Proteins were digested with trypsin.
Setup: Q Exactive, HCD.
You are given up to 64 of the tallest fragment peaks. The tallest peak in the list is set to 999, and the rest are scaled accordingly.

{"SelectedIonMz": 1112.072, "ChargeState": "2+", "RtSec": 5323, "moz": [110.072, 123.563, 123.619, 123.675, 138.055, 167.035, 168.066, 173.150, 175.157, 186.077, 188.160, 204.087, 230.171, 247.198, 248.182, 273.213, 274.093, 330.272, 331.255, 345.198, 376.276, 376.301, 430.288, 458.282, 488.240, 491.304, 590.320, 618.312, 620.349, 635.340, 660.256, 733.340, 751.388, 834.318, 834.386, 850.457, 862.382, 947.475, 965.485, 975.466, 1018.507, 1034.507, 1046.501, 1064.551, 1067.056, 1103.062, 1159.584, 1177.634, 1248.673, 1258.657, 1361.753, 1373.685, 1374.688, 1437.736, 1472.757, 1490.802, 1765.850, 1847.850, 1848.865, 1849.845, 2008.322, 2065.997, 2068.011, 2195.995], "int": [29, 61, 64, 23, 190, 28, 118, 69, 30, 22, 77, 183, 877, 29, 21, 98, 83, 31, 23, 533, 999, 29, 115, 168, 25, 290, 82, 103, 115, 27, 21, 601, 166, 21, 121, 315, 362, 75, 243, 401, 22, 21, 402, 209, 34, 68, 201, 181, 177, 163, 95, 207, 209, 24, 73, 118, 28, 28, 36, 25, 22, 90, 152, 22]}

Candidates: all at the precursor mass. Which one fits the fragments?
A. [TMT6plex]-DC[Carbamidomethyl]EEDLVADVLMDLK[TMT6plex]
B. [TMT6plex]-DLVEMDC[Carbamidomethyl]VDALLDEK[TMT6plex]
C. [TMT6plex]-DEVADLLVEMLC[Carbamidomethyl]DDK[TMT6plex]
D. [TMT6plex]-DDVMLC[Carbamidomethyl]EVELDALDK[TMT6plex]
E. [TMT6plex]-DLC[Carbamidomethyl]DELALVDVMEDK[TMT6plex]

[TMT6plex]-DLC[Carbamidomethyl]DELALVDVMEDK[TMT6plex], choice E. Match counts for b and y ions: 3 for A, 6 for B, 4 for C, 4 for D and 24 for E.

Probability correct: 99%
Peaks accounted for: 230.171: tag ion; 345.198: b1+; 376.276: y1+; 430.288: a2+; 458.282: b2+; 491.304: y2+; 590.320: a3+; 618.312: b3+; 620.349: y3+; 733.340: b4+; 751.388: y4+; 834.386: a5+; 850.457: y5+; 862.382: b5+; 947.475: y6-H2O+; 965.485: y6+; 975.466: b6+; 1018.507: a7+; 1046.501: b7+; 1064.551: y7+; 1103.062: parent-H2O++; 1159.584: b8+; 1177.634: y8+; 1248.673: y9+; 1258.657: b9+; 1361.753: y10+; 1373.685: b10+; 1374.688: b10+ iso1; 1472.757: b11+; 1490.802: y11+; 1765.850: y13+; 1847.850: b14+; 1848.865: b14+ iso1